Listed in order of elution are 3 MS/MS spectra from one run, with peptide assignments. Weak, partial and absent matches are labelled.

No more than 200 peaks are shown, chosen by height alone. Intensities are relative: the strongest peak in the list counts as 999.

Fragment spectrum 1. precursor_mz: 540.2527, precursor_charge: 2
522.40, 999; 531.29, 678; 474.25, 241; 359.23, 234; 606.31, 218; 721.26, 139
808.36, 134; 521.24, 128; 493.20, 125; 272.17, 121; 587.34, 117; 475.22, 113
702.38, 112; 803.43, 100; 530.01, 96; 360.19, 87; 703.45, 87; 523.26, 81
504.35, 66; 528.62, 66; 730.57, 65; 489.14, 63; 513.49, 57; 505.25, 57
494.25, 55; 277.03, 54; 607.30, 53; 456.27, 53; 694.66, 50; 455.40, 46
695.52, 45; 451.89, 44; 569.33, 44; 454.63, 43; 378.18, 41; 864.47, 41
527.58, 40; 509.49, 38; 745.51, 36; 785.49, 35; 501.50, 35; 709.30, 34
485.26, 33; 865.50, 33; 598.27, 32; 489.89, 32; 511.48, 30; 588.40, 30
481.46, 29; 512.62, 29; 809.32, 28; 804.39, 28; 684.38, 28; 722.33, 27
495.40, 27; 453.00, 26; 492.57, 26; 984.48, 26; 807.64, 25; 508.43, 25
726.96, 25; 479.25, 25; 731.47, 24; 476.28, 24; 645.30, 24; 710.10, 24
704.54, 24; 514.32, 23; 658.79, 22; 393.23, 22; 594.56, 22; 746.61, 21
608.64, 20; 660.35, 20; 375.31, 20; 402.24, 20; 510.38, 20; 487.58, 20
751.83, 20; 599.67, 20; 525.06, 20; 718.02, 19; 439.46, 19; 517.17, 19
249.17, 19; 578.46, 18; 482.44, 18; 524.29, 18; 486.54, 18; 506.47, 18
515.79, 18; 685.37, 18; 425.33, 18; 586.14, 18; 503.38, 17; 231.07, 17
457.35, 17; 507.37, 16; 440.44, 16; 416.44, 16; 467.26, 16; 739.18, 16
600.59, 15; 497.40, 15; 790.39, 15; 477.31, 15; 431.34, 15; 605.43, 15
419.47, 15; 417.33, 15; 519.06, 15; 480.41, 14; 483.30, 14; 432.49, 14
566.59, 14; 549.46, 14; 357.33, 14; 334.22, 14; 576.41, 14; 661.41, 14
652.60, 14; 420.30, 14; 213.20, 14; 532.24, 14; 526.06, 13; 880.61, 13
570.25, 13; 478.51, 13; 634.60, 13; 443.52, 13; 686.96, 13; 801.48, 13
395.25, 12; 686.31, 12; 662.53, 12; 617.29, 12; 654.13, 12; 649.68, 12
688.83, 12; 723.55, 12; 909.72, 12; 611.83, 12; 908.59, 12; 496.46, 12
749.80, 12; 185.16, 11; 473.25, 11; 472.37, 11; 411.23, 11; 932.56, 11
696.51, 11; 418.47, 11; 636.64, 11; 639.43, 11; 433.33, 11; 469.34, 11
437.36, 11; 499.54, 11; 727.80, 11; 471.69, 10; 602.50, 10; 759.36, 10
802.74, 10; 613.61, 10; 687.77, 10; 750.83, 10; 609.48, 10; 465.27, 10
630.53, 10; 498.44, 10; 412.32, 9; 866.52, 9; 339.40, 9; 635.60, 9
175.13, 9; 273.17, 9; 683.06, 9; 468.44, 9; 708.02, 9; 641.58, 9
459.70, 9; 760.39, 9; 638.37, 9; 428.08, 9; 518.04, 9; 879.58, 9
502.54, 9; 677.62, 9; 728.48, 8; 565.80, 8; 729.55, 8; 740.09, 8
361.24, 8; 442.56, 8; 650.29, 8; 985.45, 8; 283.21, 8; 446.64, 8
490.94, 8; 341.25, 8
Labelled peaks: 272.17 = y2; 359.23 = y3; 474.25 = y4; 587.34 = y5; 702.38 = y6; 803.43 = y7; 378.18 = b3; 493.20 = b4; 606.31 = b5; 721.26 = b6; 808.36 = b7; 456.27 = y4-H2O; 569.33 = y5-H2O; 684.38 = y6-H2O; 785.49 = y7-H2O; 531.29 = precursor-H2O^2+; 457.35 = y4-H2O 13C; 494.25 = b4 13C; 570.25 = y5-H2O 13C; 607.30 = b5 13C; 722.33 = b6 13C; 804.39 = y7 13C; 809.32 = b7 13C
Likeliest peptide: (fo)-FTTDLDSPR
Match confidence: 0.90
Calculated mass: 1078.4931 Da; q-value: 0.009; Organism: Homo sapiens; Neutral mass: 1078.491 Da

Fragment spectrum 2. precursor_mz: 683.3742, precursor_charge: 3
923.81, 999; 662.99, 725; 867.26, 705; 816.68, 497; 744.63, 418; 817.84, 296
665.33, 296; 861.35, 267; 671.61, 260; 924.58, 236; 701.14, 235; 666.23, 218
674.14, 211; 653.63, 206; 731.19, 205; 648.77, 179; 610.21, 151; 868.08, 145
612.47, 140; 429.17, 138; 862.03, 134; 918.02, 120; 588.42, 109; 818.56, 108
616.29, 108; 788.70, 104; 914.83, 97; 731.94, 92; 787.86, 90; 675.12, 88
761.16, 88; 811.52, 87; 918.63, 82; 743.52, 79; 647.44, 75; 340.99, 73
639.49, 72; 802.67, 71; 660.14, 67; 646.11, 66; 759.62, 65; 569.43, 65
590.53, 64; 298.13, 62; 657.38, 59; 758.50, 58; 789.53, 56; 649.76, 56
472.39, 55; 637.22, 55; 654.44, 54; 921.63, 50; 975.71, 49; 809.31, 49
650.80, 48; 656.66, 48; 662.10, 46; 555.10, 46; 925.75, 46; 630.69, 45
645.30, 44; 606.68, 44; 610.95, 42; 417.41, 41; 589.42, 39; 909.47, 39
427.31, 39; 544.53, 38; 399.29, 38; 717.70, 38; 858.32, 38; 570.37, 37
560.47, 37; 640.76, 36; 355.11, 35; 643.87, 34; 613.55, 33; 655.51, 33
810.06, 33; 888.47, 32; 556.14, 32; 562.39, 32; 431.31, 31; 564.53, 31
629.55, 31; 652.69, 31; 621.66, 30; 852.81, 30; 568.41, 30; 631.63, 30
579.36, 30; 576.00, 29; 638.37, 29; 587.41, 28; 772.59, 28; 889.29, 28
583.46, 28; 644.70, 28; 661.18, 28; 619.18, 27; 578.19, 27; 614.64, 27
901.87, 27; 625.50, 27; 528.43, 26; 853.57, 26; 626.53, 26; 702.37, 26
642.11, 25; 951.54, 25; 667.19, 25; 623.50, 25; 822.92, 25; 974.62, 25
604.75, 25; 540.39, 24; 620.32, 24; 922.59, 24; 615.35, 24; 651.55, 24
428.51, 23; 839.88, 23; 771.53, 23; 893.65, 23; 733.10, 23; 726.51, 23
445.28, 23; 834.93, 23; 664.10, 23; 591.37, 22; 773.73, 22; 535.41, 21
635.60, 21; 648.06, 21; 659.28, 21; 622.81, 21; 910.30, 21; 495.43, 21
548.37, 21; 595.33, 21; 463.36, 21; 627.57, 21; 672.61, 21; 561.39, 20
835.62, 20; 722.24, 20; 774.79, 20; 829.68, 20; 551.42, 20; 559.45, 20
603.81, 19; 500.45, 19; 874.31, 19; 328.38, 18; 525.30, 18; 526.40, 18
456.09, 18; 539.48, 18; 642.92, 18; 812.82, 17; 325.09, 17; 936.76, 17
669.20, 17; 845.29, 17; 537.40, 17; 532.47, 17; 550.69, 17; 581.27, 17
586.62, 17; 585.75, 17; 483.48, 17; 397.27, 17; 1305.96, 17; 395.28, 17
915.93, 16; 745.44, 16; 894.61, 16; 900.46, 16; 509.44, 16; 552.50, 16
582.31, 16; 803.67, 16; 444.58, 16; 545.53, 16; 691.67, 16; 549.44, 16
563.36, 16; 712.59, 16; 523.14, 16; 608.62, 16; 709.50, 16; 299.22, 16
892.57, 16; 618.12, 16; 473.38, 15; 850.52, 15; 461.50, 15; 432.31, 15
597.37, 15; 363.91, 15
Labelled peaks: none
Likeliest peptide: no reliable match
Neutral mass: 2047.101 Da

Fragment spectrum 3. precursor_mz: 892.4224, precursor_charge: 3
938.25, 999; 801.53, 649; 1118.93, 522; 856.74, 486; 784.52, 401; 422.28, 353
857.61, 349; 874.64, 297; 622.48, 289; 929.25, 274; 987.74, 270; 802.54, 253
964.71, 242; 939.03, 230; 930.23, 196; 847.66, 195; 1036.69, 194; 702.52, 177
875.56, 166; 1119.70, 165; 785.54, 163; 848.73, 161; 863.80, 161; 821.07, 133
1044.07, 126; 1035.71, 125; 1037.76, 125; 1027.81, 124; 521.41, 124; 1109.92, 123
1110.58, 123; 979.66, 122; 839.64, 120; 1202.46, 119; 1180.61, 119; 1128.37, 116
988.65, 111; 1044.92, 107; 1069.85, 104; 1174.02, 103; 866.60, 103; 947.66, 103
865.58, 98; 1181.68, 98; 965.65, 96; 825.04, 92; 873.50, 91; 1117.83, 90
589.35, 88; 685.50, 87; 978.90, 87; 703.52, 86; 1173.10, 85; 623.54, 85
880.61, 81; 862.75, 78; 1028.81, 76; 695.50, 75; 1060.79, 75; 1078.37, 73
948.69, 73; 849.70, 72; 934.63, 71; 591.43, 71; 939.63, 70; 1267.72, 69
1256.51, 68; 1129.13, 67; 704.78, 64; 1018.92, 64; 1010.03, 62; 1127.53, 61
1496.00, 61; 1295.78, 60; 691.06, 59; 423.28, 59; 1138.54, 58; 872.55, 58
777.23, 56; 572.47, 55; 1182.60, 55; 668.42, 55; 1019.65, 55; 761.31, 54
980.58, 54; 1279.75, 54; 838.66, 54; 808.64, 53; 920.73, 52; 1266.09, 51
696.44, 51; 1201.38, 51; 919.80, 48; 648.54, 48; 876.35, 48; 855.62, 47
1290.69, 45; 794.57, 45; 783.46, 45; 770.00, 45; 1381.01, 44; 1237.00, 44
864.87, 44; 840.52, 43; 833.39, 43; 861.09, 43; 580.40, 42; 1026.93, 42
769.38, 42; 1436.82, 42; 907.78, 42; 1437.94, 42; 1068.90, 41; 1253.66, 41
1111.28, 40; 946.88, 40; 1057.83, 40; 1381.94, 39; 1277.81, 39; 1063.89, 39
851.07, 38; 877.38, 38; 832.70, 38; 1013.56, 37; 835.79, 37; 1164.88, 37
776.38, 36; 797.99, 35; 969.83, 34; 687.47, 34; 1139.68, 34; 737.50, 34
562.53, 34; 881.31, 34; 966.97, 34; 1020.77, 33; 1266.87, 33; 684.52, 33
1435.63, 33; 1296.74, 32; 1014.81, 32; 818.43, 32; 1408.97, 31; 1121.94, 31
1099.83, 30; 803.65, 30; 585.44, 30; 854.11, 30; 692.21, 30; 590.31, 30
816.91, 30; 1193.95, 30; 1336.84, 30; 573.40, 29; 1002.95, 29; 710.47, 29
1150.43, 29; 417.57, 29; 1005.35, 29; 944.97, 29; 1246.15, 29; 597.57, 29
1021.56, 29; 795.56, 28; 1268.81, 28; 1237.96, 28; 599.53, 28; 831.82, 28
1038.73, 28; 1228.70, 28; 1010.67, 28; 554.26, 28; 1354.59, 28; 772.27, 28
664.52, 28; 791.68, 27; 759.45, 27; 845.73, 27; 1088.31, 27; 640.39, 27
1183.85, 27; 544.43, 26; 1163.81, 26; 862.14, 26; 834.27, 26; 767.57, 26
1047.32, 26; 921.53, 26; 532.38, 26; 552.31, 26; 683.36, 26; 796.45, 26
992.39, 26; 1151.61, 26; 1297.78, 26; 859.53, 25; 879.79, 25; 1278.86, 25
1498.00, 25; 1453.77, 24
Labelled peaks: 422.28 = y3; 521.41 = y4; 622.48 = y5; 808.64 = y6; 865.58 = y7; 979.66 = y8; 1036.69 = y9; 1180.61 = y11; 1295.78 = y12; 856.74 = y15^2+; 938.25 = y16^2+; 987.74 = y17^2+; 1044.07 = y18^2+; 1117.83 = y19^2+; 589.35 = b5; 702.52 = b6; 801.53 = b7; 964.71 = b8; 1267.72 = b10; 1027.81 = b18^2+; 685.50 = b6-NH3; 784.52 = b7-NH3; 947.66 = b8-NH3; 1118.93 = b20-H2O^2+; 847.66 = y15-H2O^2+ or y7-H2O; 423.28 = y3 13C; 590.31 = b5 13C; 623.54 = y5 13C; 703.52 = b6 13C; 785.54 = b7-NH3 13C; 802.54 = b7 13C; 948.69 = b8-NH3 13C; 965.65 = b8 13C; 980.58 = y8 13C; 1037.76 = y9 13C; 1268.81 = b10 13C; 1296.74 = y12 13C
Likeliest peptide: ANQQFLVYC(cam)E(me)IDGSGNGWTVFQK
Match confidence: 0.85
Calculated mass: 2674.2486 Da; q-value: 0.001; Organism: Homo sapiens; Neutral mass: 2674.245 Da

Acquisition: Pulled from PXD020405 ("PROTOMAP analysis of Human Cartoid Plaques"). Biological source: Homo sapiens. 100 µg protein extract separated on 10% SDS-PAGE; each lane cut into 22 bands, in-gel trypsin digestion; label-free LC-MS/MS on LTQ or LTQ Orbitrap Velos. Recorded for this sample: material: carotid atherosclerotic plaque tissue; clinical group: carotid atherosclerosis; method: SDS-PAGE in-gel tryptic digest, label-free LC-MS/MS; fraction: gel band 1. Proteolysis was carried out with trypsin. Fragmentation mode: CID. Fragment tolerance: 0.5 m/z.